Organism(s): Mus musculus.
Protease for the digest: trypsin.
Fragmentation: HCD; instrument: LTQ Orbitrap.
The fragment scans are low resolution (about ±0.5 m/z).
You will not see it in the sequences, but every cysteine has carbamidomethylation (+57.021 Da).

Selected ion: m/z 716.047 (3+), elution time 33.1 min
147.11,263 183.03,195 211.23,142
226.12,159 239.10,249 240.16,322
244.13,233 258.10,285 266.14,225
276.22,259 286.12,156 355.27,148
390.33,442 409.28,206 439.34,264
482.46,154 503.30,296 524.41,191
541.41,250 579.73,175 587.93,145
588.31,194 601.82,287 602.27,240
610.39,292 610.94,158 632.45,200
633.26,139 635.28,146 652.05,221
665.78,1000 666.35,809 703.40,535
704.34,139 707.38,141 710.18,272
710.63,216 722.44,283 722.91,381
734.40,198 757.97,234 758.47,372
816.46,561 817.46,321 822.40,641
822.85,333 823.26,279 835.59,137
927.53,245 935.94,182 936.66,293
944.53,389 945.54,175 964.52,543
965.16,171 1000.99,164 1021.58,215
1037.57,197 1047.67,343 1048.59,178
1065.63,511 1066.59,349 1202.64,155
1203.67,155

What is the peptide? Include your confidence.
1. PGQRPVVTETHQLAELNEK: 99%

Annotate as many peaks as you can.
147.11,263[y1] 183.03,195[unknown] 211.23,142[unknown]
226.12,159[unknown] 239.10,249[unknown] 240.16,322[unknown]
244.13,233[unknown] 258.10,285[unknown] 266.14,225[b3-17]
276.22,259[y2] 286.12,156[unknown] 355.27,148[unknown]
390.33,442[y3] 409.28,206[unknown] 439.34,264[b4]
482.46,154[unknown] 503.30,296[y4] 524.41,191[b10-18^2]
541.41,250[y9^2] 579.73,175[unknown] 587.93,145[unknown]
588.31,194[unknown] 601.82,287[b11^2] 602.27,240[unknown]
610.39,292[unknown] 610.94,158[unknown] 632.45,200[y5]
633.26,139[unknown] 635.28,146[b6] 652.05,221[unknown]
665.78,1000[b12^2] 666.35,809[unknown] 703.40,535[y6]
704.34,139[y6 M+1] 707.38,141[unknown] 710.18,272[p-18^3]
710.63,216[unknown] 722.44,283[b13^2] 722.91,381[unknown]
734.40,198[b7] 757.97,234[b14^2] 758.47,372[unknown]
816.46,561[y7] 817.46,321[y7 M+1] 822.40,641[b15^2]
822.85,333[unknown] 823.26,279[unknown] 835.59,137[b8]
927.53,245[unknown] 935.94,182[b17^2] 936.66,293[unknown]
944.53,389[y8] 945.54,175[y8 M+1] 964.52,543[b9]
965.16,171[unknown] 1000.99,164[b18^2] 1021.58,215[unknown]
1037.57,197[unknown] 1047.67,343[unknown] 1048.59,178[unknown]
1065.63,511[b10] 1066.59,349[b10 M+1] 1202.64,155[b11]
1203.67,155[unknown]

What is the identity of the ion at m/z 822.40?
The annotation at m/z 822.40 is b15^2, which stands for the first 15 residues (PGQRPVVTETHQLAE), charge 2+.

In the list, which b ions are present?
b4, b6, b7, b8, b9, b10, b11, b12, b13, b14, b15, b17 and b18.